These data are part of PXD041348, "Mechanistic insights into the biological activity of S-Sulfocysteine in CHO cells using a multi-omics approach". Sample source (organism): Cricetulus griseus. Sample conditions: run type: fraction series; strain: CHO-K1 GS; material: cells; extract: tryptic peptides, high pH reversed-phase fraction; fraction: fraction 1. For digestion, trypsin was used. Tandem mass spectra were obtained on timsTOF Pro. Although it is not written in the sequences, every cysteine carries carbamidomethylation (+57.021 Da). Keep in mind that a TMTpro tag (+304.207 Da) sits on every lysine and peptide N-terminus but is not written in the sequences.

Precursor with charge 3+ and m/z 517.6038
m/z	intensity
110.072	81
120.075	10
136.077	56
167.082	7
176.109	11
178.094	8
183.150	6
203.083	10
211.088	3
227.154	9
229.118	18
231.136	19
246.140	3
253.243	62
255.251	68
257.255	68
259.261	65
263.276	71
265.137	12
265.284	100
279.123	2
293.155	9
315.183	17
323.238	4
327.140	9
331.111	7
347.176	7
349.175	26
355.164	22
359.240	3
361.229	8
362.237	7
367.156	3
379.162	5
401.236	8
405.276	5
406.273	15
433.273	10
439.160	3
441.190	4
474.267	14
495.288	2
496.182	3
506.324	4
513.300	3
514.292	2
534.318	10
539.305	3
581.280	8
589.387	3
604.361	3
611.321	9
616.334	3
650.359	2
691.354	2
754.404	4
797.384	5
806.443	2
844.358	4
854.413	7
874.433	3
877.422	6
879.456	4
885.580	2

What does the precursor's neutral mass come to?
M = (m/z − 1.00728) × 3 = 1549.790 Da.

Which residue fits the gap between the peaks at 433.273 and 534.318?
The gap is 101.045, which matches threonine (T), residue mass 101.048.

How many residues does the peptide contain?
A total of 12 residues.

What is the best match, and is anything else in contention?
GATYGADHDLAR (confidence 0.99)

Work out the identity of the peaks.
110.072 is immonium H | 136.077 is immonium Y | 355.164 is y6-NH3²⁺ | 359.240 is y3 | 362.237 is b1 | 405.276 is a2 | 433.273 is b2 | 439.160 is int(ADHD) | 474.267 is y4 | 506.324 is a3 | 534.318 is b3 | 611.321 is y5 | 754.404 is b5 | 797.384 is y7 | 854.413 is y8

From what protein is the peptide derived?
All-trans-retinol 13,14-reductase (I79_012883, G3HPZ7), residues 560 to 571 (shared; other genes: 1).

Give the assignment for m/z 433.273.
The peak at m/z 433.273 comes from b2, that is, the first 2 residues (GA), charge 1+.